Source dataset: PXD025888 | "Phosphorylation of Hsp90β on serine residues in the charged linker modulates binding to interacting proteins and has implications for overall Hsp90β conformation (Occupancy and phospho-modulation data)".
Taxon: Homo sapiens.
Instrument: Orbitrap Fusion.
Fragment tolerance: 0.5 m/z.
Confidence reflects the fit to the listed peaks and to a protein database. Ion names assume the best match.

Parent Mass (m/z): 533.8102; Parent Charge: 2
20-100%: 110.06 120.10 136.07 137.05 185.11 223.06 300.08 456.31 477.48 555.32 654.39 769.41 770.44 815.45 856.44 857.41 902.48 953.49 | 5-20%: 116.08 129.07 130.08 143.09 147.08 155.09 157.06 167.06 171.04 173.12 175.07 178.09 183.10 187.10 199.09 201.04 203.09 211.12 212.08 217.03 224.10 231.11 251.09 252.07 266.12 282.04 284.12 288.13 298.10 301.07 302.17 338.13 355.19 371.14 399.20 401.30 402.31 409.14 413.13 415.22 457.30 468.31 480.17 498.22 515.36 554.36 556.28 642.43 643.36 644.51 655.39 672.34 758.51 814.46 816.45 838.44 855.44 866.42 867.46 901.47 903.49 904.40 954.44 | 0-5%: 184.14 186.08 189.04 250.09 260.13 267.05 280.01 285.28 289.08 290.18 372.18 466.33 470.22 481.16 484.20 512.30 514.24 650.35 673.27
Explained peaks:
y1 185.11
y2 284.12
y3 355.19
y4 456.31
y5 555.32
y6 654.39
y7 769.41
y8 856.44
y9 953.49
y9(2+) 477.48
b2 211.12
b3 298.10
b4 413.13
b5 512.30
y1-H2O 167.06
y2-H2O 266.12
y3-NH3 338.13
y8-H2O 838.44
a2 183.10
y4 isotope 457.30
y5 isotope 556.28
y6 isotope 655.39
y7 isotope 770.44
y8 isotope 857.41
y9 isotope 954.44
Candidates, best first:
* LPSDVVTAVR(+10), probability 0.99
Modified residues: a heavy SILAC label on R10
Chemical formula: C40[13C]6H81N9[15N]4O15
Intensity explained: 45%
Protein: Ornithine aminotransferase, mitochondrial (OAT, P04181)
Organism: Homo sapiens